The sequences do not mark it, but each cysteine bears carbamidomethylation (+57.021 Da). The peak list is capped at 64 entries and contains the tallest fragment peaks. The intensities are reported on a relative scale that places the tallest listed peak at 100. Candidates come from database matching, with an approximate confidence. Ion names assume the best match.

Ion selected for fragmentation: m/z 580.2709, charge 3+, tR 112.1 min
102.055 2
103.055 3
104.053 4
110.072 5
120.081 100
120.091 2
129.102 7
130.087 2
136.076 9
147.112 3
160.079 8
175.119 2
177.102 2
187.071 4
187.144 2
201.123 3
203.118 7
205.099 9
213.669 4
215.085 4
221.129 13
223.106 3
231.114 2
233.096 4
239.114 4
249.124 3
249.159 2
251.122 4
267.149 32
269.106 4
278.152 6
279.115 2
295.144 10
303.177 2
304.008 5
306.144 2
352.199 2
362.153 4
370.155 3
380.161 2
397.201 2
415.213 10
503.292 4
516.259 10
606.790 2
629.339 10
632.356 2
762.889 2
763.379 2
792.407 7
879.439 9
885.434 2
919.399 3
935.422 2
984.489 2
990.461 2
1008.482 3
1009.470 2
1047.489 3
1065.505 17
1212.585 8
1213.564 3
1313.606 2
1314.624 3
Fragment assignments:
147.112 → y1
278.152 → y2
415.213 → y3
516.259 → y4
629.339 → y5
792.407 → y6
879.439 → y7
1008.482 → y8
1065.505 → y9
606.790 → y10(2+)
1313.606 → y11
295.144 → b2
129.102 → y1-H2O
130.087 → y1-NH3
397.201 → y3-H2O
990.461 → y8-H2O
1047.489 → y9-H2O
267.149 → a2
177.102 → int(FG-CO)
187.071 → int(GE)
205.099 → int(FG)
215.085 → int(MT-H2O)
221.129 → int(TF-CO)
231.114 → int(TF-H2O)
233.096 → int(MT)
239.114 → int(TH)
249.124 → int(TF)
251.122 → int(FM-CO)
269.106 → int(HM)
279.115 → int(FM)
306.144 → int(TFG)
352.199 → int(LTH)
362.153 → int(FMT-H2O)
370.155 → int(THM)
380.161 → int(FMT)
102.055 → E immonium
104.053 → M immonium
110.072 → H immonium
120.081 → F immonium
136.076 → Y immonium
Best hit: FFMTFGESYLTHMK
ID confidence: 99%
Modifications: none | Chemical formula: C82H115N17O21S2 | Share of listed intensity explained: 81% | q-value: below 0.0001 | Source protein: Saccharopine dehydrogenase (LYS1, A0AAI8QG28) | Position in protein: 350-363 | Measured neutral mass: 1737.791 Da | Stretches of unproven order: none

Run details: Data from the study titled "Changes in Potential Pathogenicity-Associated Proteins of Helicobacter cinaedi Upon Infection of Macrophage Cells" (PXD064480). Organism: Helicobacter cinaedi CCUG 18818 = ATCC BAA-847. Recorded for this sample: strain: ATCC BAA-847. Proteins were cut into peptides with trypsin. Instrument | Q Exactive HF.